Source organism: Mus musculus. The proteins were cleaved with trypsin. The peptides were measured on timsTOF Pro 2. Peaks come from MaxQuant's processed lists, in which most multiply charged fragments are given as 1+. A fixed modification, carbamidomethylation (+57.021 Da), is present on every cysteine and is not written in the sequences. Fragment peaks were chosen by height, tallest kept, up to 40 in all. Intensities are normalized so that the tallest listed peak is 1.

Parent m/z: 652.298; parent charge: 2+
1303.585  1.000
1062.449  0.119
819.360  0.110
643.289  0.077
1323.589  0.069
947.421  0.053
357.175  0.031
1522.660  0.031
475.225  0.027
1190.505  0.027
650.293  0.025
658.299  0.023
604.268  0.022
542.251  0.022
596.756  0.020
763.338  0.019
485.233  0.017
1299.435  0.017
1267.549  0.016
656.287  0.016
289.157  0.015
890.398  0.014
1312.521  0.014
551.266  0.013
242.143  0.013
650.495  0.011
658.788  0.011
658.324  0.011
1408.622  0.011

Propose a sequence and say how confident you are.
LQDGAGGTEGEGGR
How sure: confident
Alternatives: n/a

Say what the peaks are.
y3 289.157, b3 357.175, y5 475.225, b5 485.233, b6 542.251, y6 604.268, precursor-H2O++ 643.289, y9 819.360, y10 890.398, y11 947.421, y12 1062.449, y13 1190.505, precursor 1303.585

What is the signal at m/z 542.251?
The peak at m/z 542.251 is assigned to b6, which represents the first 6 residues (LQDGAG), charge 1+.